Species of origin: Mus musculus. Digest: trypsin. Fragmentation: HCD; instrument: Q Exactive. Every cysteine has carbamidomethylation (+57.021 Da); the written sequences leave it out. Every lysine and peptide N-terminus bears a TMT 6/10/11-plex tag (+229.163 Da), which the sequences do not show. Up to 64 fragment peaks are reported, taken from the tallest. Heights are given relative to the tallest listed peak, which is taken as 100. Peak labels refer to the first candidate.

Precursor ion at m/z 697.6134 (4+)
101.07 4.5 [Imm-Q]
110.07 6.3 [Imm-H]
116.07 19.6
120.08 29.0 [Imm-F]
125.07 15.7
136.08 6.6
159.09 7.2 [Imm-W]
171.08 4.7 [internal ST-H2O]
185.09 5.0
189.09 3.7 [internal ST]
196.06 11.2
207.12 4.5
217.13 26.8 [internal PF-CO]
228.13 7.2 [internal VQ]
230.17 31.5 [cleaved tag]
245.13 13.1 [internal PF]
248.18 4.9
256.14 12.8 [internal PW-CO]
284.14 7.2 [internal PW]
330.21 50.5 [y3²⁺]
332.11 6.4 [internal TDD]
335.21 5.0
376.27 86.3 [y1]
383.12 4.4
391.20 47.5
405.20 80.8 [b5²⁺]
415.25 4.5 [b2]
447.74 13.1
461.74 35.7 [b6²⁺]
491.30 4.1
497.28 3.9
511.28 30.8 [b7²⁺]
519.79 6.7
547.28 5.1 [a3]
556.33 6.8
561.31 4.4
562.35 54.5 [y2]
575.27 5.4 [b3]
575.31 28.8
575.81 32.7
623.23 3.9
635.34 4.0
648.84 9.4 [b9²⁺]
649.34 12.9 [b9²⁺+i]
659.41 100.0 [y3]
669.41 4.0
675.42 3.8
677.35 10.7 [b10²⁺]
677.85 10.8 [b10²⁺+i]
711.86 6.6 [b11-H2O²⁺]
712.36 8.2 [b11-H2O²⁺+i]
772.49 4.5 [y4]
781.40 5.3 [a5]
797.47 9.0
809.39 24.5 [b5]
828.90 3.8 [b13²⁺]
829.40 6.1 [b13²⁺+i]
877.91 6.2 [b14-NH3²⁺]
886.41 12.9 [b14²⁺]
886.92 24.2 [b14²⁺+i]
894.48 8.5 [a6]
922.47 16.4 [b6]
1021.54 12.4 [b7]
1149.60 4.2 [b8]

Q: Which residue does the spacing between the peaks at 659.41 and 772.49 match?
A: Observed difference: 113.08. Matching residue: leucine or isoleucine (L/I). Residue mass: 113.08.

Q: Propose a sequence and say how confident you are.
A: ANCPHIVQFGSTDDPFLPWK
Chance of being right: 99%

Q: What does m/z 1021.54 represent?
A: m/z 1021.54: b7, the first 7 residues (ANCPHIV), charge 1+.

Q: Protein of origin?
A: Serine hydrolase RBBP9 (Rbbp9, O88851), residues 125 to 144.

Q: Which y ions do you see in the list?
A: y1, y2, y3 and y4.